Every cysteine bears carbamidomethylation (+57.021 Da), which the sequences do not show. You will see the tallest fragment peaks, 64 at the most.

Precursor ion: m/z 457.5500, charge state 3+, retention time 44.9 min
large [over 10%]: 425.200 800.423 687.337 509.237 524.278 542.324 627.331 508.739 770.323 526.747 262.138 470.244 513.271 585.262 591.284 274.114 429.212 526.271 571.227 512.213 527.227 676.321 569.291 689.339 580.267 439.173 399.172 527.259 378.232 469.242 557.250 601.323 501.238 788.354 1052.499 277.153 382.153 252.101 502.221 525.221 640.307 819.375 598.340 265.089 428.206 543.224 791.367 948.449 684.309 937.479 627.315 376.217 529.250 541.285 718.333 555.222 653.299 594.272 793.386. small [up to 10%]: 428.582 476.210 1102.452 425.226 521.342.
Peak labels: 262.138 [y2]; 425.200 [y3]; 524.278 [y4]; 687.337 [y5]; 800.423 [y6]; 937.479 [y7]; 469.242 [y7 2+]; 526.271 [y8 2+]; 571.227 [b5]; 684.309 [b6]; 591.284 [y9-NH3 2+]
Proposed sequence: DGFNHIYVYDK
Probability: 0.99
Competing matches: none in contention
Precursor mass error: -1.5 ppm
Bond coverage: 7 of 10
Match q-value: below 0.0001
Source protein: Dipeptidyl-peptidase-4 (SAMN05444388_101522, A0A1M5GQZ5)
Order not shown by the fragments: D1-F3, D10-K11

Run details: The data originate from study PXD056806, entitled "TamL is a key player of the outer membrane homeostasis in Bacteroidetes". This one is from Flavobacterium johnsoniae. Experimental condition: medium: CYE medium. Enzymatic digestion was performed using trypsin. The measurements were made on timsTOF Pro.